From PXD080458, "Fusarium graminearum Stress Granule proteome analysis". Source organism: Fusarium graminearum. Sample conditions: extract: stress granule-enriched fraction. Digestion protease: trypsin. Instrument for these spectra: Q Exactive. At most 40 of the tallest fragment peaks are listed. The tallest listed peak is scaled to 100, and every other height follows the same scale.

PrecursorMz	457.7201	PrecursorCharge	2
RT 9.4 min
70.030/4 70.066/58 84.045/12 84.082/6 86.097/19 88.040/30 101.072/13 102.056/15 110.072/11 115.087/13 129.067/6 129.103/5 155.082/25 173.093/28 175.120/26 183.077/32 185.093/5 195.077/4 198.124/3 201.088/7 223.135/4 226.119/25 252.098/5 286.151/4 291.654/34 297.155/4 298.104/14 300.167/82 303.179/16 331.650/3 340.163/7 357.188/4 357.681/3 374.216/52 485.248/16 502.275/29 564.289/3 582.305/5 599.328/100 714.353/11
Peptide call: EADPQAQR
Confidence in the match: near certain, 99%
Other candidates: none
Mods: none; Error: +0.3 ppm; Backbone bonds with an ion: 6 of 7; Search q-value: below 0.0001; Order not fixed by the main ion series: E1-A2
Assigned peaks:
  70.066 imm. P
  84.045 imm. E-H2O
  88.040 imm. D
  101.072 imm. Q
  102.056 a1
  173.093 a2
  175.120 y1
  183.077 b2-H2O
  198.124 int PQ-CO
  201.088 b2
  226.119 int PQ
  286.151 y2-NH3
  291.654 y5-NH3²⁺
  297.155 int PQA
  298.104 b3-H2O
  300.167 y5²⁺
  303.179 y2
  357.188 y3-NH3
  357.681 y6²⁺
  374.216 y3
  485.248 y4-NH3
  502.275 y4
  582.305 y5-NH3
  599.328 y5
  714.353 y6